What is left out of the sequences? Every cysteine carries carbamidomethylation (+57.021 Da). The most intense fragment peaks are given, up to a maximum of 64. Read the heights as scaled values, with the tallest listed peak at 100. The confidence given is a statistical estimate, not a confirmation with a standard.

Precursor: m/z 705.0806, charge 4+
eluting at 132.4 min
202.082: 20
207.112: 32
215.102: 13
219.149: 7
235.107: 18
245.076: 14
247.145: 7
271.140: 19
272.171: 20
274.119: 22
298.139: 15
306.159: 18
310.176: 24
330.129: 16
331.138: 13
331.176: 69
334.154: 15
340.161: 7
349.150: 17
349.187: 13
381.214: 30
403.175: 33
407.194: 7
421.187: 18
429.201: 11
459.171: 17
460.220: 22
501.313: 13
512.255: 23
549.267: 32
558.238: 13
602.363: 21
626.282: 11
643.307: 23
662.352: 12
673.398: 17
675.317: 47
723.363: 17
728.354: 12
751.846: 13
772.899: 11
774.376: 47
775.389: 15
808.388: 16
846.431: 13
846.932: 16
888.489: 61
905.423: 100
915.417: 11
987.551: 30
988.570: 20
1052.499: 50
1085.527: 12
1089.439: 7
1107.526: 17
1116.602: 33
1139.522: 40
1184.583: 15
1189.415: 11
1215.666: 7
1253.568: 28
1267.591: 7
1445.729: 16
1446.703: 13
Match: VDTVNNMADELINSGHSDAATIAEW[Oxidation]K
Match probability: 0.40
Also possible: none close
Peak annotations:
202.082: 20 (none)
207.112: 32 (none)
215.102: 13 (b2+)
219.149: 7 (none)
235.107: 18 (none)
245.076: 14 (none)
247.145: 7 (none)
271.140: 19 (none)
272.171: 20 (none)
274.119: 22 (none)
298.139: 15 (b3-H2O+)
306.159: 18 (none)
310.176: 24 (none)
330.129: 16 (none)
331.138: 13 (none)
331.176: 69 (y2-H2O+)
334.154: 15 (none)
340.161: 7 (none)
349.150: 17 (none)
349.187: 13 (y2+)
381.214: 30 (none)
403.175: 33 (none)
407.194: 7 (none)
421.187: 18 (none)
429.201: 11 (none)
459.171: 17 (none)
460.220: 22 (y3-H2O+)
501.313: 13 (none)
512.255: 23 (none)
549.267: 32 (y4+)
558.238: 13 (none)
602.363: 21 (none)
626.282: 11 (b6-NH3+)
643.307: 23 (b6+)
662.352: 12 (y5+)
673.398: 17 (none)
675.317: 47 (none)
723.363: 17 (none)
728.354: 12 (none)
751.846: 13 (y14++)
772.899: 11 (none)
774.376: 47 (none)
775.389: 15 (none)
808.388: 16 (y15++)
846.431: 13 (none)
846.932: 16 (none)
888.489: 61 (none)
905.423: 100 (none)
915.417: 11 (none)
987.551: 30 (none)
988.570: 20 (none)
1052.499: 50 (none)
1085.527: 12 (none)
1089.439: 7 (b10+)
1107.526: 17 (y10+)
1116.602: 33 (none)
1139.522: 40 (none)
1184.583: 15 (none)
1189.415: 11 (none)
1215.666: 7 (none)
1253.568: 28 (none)
1267.591: 7 (none)
1445.729: 16 (none)
1446.703: 13 (none)

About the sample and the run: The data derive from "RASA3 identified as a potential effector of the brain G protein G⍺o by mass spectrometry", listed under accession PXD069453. Organism: Mus musculus. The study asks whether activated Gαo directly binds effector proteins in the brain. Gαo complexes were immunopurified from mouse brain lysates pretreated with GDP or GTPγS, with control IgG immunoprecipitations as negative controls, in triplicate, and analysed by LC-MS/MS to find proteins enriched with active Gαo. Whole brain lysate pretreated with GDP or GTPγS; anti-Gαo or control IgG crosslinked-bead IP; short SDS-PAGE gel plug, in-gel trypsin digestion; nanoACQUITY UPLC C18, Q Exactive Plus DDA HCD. Sample conditions: material: whole brain lysate immunoprecipitate; treatment: anti-Gαo IP, GTPγS; dose: 100 µM nucleotide; extract: gel plug in-gel tryptic digest. Digestion of the proteins employed trypsin. Analysis was carried out on Q Exactive Plus.